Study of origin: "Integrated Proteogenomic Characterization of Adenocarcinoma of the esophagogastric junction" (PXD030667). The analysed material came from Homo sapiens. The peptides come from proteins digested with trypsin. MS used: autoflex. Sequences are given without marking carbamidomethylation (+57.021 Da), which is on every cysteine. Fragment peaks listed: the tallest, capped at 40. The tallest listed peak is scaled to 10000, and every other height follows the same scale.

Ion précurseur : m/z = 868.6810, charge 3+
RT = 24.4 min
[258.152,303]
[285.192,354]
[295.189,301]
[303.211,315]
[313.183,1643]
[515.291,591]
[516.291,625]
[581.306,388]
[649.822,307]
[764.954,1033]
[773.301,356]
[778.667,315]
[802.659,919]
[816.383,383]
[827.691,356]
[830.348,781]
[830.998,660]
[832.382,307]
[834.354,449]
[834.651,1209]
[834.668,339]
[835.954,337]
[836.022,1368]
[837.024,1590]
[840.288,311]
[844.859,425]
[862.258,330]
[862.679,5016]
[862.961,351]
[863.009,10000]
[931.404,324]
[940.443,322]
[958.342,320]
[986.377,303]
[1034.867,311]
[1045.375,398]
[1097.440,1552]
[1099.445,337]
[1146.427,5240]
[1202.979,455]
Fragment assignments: [(303.211, "y2"), (515.291, "y4"), (258.152, "y4 2+"), (816.383, "y7"), (931.404, "y8"), (1146.427, "y20 2+"), (1202.979, "y21 2+"), (313.183, "b3"), (1045.375, "b19 2+"), (773.301, "y14-H3PO4 2+"), (1097.440, "y20-H3PO4 2+"), (285.192, "a3"), (836.022, "prec-H3PO4 3+"), (862.679, "prec-H2O 3+"), (863.009, "prec-NH3 3+")]
ID: QAIPEDAVHEDS(+79.97)GDEDGEDPDKR - 0.90
Mods: phosphorylation on S12
Bonds covered: 6 of 22
Taxon: Homo sapiens
Observed mass: 2603.021 Da
Order not fixed by the main ion series: Q1-A2, P4-E15, G17-D19, P20-D21, K22-R23